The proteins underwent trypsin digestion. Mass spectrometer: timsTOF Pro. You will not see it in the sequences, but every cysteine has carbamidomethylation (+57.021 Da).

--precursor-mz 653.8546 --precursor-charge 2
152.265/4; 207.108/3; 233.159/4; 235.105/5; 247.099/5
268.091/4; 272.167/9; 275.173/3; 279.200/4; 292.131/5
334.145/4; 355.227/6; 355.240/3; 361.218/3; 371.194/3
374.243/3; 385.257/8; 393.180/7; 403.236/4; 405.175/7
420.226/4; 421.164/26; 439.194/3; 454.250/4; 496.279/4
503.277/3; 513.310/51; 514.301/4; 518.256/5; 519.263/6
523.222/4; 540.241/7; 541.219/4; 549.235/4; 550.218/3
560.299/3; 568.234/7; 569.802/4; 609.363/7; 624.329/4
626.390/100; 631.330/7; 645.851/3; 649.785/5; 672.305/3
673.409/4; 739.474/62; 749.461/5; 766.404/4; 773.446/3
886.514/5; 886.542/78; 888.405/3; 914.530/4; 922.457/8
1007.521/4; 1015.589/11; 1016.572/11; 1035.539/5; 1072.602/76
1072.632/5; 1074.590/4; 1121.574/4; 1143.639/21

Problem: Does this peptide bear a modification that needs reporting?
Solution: No, nothing to report.

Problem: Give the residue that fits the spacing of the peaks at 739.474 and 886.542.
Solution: That is a gap of 147.068, so it matches phenylalanine (F) (residue mass 147.068).

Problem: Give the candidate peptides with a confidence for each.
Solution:
* YAGEFLLQIPR: 99%

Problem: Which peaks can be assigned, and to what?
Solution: a2 (207.11); b2 (235.11); y2 (272.17); int LLQ (355.23); int FLL (374.24); int AGEF (405.18); b4 (421.16); y4-17 (496.28); y4 (513.31); a5 (540.24); b5-18 (550.22); b5 (568.23); y5-17 (609.36); y5 (626.39); y6 (739.47); y7 (886.54); b8 (922.46); y8 (1015.59); b9 (1035.54); y9 (1072.60); y10 (1143.64)

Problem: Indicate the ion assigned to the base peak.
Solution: At m/z 626.390 the ion is y5, which denotes the last 5 residues (LQIPR), charge 1+.